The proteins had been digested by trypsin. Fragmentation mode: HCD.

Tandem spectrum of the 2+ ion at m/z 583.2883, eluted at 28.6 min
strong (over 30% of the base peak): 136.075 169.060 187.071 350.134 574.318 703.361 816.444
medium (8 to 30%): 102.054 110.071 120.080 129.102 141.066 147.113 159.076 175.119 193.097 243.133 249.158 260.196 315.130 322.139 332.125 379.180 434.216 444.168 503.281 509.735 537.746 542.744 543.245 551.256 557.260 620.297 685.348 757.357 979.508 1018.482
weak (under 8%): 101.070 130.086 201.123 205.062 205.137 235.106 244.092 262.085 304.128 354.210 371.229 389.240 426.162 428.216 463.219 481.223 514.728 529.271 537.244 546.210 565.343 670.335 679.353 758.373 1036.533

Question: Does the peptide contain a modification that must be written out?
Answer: The answer is yes: acetylation on the N-terminus.

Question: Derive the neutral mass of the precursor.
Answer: Using (m/z − 1.00728) × 2, the mass is 1164.562 Da.

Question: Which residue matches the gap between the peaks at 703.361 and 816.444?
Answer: The two peaks differ by 113.083; this matches leucine or isoleucine (L/I), residue mass 113.084.

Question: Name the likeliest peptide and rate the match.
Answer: [Acetyl]-SGYIEANELK
Confidence: 0.99

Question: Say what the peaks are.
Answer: 102.054 -> a1, 129.102 -> y1-H2O, 130.086 -> y1-NH3, 136.075 -> Y immonium, 147.113 -> y1, 159.076 -> a2, 169.060 -> b2-H2O, 187.071 -> b2, 243.133 -> internal IE, 244.092 -> internal NE, 260.196 -> y2, 315.130 -> internal EAN, 322.139 -> a3, 332.125 -> b3-H2O, 350.134 -> b3, 371.229 -> y3-H2O, 389.240 -> y3, 428.216 -> internal IEAN, 463.219 -> b4, 503.281 -> y4, 574.318 -> y5, 685.348 -> y6-H2O, 703.361 -> y6, 816.444 -> y7, 979.508 -> y8, 1036.533 -> y9

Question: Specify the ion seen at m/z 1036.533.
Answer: What appears at m/z 1036.533 is y9, namely the last 9 residues (GYIEANELK), charge 1+.

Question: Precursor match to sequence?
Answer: The error is -3.6 ppm relative to the theoretical m/z of 583.2904.